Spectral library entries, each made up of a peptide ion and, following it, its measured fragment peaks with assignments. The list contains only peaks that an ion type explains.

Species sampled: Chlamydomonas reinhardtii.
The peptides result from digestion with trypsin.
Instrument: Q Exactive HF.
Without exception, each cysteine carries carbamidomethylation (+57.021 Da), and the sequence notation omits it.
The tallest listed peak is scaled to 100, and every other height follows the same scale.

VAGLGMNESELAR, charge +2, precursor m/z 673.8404
MZ=143.118|INT=3 a2+
MZ=175.119|INT=6 y1+
MZ=228.134|INT=5 b3+
MZ=243.136|INT=2 internal EL
MZ=246.156|INT=3 y2+
MZ=341.217|INT=3 b4+
MZ=575.321|INT=7 y5+
MZ=818.405|INT=32 y7+
MZ=949.446|INT=14 y8+
MZ=1006.463|INT=100 y9+
MZ=1176.575|INT=50 y11+
Match confidence: secure, 99%

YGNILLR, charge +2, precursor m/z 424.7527
MZ=112.087|INT=2 immonium R-NH3
MZ=136.076|INT=22 immonium Y
MZ=158.092|INT=3 y1-NH3+
MZ=175.119|INT=26 y1+
MZ=193.097|INT=2 a2+
MZ=221.092|INT=4 b2+
MZ=271.179|INT=2 y2-NH3+
MZ=288.203|INT=6 y2+
MZ=335.135|INT=4 b3+
MZ=401.288|INT=18 y3+
MZ=514.371|INT=9 y4+
MZ=628.414|INT=25 y5+
MZ=668.406|INT=13 y6-NH3+
MZ=685.437|INT=100 y6+
Match confidence: secure, 99%

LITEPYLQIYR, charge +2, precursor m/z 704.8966
MZ=136.076|INT=2 immonium Y
MZ=175.119|INT=3 y1+
MZ=199.181|INT=6 a2+
MZ=338.178|INT=2 y2+
MZ=419.733|INT=1 y6-NH3++
MZ=451.265|INT=4 y3+
MZ=579.320|INT=5 y4+
MZ=692.414|INT=7 y5+
MZ=952.525|INT=100 y7+
MZ=1182.605|INT=75 y9+
Match confidence: secure, 99%

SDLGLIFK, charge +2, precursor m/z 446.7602
MZ=120.081|INT=32 immonium F
MZ=147.113|INT=18 y1+
MZ=203.066|INT=21 b2+
MZ=294.180|INT=77 y2+
MZ=577.369|INT=100 y5+
MZ=690.452|INT=71 y6+
Match confidence: probable, 95%

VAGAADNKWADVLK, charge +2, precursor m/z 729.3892
MZ=129.102|INT=13 y1-H2O+
MZ=130.086|INT=6 y1-NH3+
MZ=143.118|INT=8 a2+
MZ=147.113|INT=14 y1+
MZ=159.092|INT=3 immonium W
MZ=171.112|INT=8 b2+
MZ=200.103|INT=4 internal AGA
MZ=228.134|INT=16 b3+
MZ=260.196|INT=20 y2+
MZ=299.171|INT=5 b4+
MZ=315.131|INT=4 internal GAAD
MZ=359.265|INT=12 y3+
MZ=474.296|INT=9 y4+
MZ=545.328|INT=15 y5+
MZ=644.332|INT=22 y12++
MZ=679.855|INT=16 y13++
MZ=731.408|INT=63 y6+
MZ=859.511|INT=29 y7+
MZ=1088.573|INT=89 y9+
MZ=1099.517|INT=100 b11+
MZ=1159.606|INT=33 y10+
MZ=1287.661|INT=97 y12+
Match confidence: secure, 99%